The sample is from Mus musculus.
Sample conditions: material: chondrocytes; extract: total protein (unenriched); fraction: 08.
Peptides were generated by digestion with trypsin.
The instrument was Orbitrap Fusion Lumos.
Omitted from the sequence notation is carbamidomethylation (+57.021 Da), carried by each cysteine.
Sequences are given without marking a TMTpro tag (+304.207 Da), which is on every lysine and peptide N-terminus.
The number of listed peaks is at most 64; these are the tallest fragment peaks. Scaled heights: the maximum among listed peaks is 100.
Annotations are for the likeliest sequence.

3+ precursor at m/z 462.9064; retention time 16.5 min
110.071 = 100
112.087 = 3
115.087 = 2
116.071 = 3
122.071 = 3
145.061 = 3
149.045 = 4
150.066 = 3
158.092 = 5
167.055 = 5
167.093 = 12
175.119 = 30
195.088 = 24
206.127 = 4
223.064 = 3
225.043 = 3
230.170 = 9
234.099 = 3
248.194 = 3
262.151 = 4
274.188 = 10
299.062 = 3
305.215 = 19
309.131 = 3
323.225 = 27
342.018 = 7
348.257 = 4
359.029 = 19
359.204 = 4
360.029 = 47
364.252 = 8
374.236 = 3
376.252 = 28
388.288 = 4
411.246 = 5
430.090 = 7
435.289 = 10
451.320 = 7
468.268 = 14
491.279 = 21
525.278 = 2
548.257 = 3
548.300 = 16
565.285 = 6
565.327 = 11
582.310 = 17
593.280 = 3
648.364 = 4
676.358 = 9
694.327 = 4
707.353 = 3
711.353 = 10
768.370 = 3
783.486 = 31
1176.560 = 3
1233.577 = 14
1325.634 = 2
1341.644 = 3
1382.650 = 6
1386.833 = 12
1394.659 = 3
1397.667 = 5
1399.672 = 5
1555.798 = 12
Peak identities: 175.119 -> y1; 274.188 -> y2; 411.246 -> y3; 206.127 -> y3 2+; 468.268 -> y4; 582.310 -> y5; 711.353 -> y6; 376.252 -> b1; 491.279 -> b2; 548.300 -> b3; 676.358 -> b4; 158.092 -> y1-NH3; 565.285 -> y5-NH3; 694.327 -> y6-NH3; 548.257 -> b8-H2O 2+; 348.257 -> a1; 648.364 -> a4; 167.093 -> internal-GH-CO; 195.088 -> internal-GH; 309.131 -> internal-NGH; 110.071 -> imm H; 112.087 -> imm R-NH3; 305.215 -> cleaved tag
Candidates:
  AN[Deamidated]GQENGHVR [very high]
Chemical formula: C50[13C]7H92N18[15N]2O20; Monoisotopic mass: 1385.6972 Da; Share of listed intensity explained: 53%; Bonds covered: 9 of 9; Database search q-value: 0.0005; Species: Mus musculus; Order not shown by the fragments: none